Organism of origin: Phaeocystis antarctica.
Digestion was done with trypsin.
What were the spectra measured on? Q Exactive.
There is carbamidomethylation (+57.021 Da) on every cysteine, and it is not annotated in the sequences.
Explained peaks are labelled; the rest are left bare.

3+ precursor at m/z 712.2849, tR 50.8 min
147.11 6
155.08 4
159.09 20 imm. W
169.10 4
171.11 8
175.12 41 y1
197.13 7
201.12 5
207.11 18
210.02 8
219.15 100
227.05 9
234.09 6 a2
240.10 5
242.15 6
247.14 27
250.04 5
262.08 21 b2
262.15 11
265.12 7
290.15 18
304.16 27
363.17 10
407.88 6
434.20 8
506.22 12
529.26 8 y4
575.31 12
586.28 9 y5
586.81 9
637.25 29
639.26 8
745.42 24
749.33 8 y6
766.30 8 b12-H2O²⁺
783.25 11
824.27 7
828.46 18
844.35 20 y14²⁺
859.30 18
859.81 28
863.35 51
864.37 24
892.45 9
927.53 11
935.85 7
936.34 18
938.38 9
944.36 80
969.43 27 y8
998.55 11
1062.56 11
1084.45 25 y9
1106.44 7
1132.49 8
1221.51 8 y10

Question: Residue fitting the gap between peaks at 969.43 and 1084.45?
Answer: Subtraction gives 115.02, which matches the residue mass of aspartate (D) (115.03).

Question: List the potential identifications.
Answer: TCWTSDYHDGYYGPCPR (prob. 99%)

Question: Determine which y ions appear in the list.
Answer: y1, y4, y5, y6, y8, y9, y10 and y14.

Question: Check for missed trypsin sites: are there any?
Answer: It has none.